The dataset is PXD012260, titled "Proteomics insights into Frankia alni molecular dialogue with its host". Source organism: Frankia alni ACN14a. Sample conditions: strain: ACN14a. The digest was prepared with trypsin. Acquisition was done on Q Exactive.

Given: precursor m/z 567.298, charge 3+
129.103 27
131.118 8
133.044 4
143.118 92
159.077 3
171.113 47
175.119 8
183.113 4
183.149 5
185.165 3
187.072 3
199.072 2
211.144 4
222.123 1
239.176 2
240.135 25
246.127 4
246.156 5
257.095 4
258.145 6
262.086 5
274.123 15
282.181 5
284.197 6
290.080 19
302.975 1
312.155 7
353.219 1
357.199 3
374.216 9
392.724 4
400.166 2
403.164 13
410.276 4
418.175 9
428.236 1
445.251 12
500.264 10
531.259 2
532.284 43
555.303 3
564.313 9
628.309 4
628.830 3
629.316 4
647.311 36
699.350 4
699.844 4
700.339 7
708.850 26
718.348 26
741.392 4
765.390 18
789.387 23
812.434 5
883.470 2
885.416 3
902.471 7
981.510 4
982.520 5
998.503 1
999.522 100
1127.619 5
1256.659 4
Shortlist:
  AVLC[+57.0215]EKPLAADSAQAR | very high
Modifications: carbamidomethylation on C4 | Protein: Myo-inositol 2-dehydrogenase (FRAAL3556, Q0RJW1) | Species: Frankia alni | Neutral mass: 1698.872 Da
Labelled peaks:
129.103 27 none
131.118 8 none
133.044 4 imm. C(cam)
143.118 92 a2
159.077 3 internal SA
171.113 47 b2
175.119 8 y1
183.113 4 none
183.149 5 internal PL-CO
185.165 3 none
187.072 3 internal AD
199.072 2 none
211.144 4 internal PL
222.123 1 none
239.176 2 none
240.135 25 internal EK-H2O
246.127 4 internal LC[+57.0215]-CO
246.156 5 y2
257.095 4 none
258.145 6 internal EK
262.086 5 internal C[+57.0215]E-CO
274.123 15 internal LC[+57.0215]
282.181 5 internal PLA
284.197 6 b3
290.080 19 internal C[+57.0215]E
302.975 1 none
312.155 7 none
353.219 1 internal PLAA
357.199 3 none
374.216 9 y3
392.724 4 none
400.166 2 internal C[+57.0215]EK-H2O
403.164 13 internal LC[+57.0215]E
410.276 4 internal KPLA
418.175 9 internal C[+57.0215]EK
428.236 1 none
445.251 12 y4
500.264 10 y10++
531.259 2 internal LC[+57.0215]EK
532.284 43 y5
555.303 3 y11-H2O++
564.313 9 y11++
628.309 4 none
628.830 3 y12++
629.316 4 none
647.311 36 y6
699.350 4 none
699.844 4 y13-H2O++
700.339 7 y7-H2O
708.850 26 y13++
718.348 26 y7
741.392 4 none
765.390 18 y14++
789.387 23 y8
812.434 5 none
883.470 2 none
885.416 3 none
902.471 7 y9
981.510 4 y10-H2O
982.520 5 none
998.503 1 none
999.522 100 y10
1127.619 5 y11
1256.659 4 y12